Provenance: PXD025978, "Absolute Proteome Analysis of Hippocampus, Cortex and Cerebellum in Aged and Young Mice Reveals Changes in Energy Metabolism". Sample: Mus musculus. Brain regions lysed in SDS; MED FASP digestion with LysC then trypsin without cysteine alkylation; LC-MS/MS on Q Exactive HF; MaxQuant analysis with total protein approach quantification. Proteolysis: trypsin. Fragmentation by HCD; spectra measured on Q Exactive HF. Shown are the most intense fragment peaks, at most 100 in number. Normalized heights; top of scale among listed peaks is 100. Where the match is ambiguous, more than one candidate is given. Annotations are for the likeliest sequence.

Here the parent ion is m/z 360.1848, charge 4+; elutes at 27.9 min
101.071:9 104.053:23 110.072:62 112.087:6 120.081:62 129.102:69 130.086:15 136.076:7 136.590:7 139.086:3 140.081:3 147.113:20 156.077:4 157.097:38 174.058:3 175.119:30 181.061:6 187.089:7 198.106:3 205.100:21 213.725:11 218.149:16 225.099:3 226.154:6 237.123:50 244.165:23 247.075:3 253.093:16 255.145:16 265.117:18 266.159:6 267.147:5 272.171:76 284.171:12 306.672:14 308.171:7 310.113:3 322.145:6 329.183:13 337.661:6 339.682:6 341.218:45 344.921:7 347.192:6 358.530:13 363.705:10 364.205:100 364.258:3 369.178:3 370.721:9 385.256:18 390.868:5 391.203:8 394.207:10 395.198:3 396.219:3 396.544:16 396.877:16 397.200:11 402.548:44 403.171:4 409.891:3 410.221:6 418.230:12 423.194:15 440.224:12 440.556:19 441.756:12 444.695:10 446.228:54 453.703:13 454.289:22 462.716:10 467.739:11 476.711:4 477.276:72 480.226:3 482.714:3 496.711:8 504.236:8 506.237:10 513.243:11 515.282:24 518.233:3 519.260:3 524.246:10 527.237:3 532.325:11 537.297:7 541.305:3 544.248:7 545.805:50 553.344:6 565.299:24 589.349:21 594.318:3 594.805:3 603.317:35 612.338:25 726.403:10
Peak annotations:
* 175.12 = y1
* 272.17 = y2
* 136.59 = y2++
* 385.26 = y3
* 532.33 = y4
* 589.35 = y5
* 726.40 = y6
* 363.71 = y6++
* 441.76 = y7++
* 477.28 = y8++
* 545.81 = y9++
* 364.21 = y9+++
* 603.32 = y10++
* 402.55 = y10+++
* 446.23 = y11+++
* 453.70 = b8++
* 527.24 = b9++
* 255.15 = y2-NH3
* 594.32 = y10-H2O++
* 594.81 = y10-NH3++
* 444.70 = b8-H2O++
* 518.23 = b9-H2O++
* 205.10 = a2
* 225.10 = internal DH-CO
* 247.08 = internal MD
* 253.09 = internal DH
* 104.05 = imm. M
* 110.07 = imm. H
* 112.09 = imm. R-NH3
* 120.08 = imm. F
Peptide: TMDHARHGFLPR (0.99)
Molecular formula: C62H96N22O16S
Calculated monoisotopic mass: 1436.7095 Da
Matched intensity: 49%
Bonds covered: 11 of 11
Protein: Myelin basic protein (Mbp, P04370)
Protein's organism: Mus musculus
Precursor neutral mass: 1436.710 Da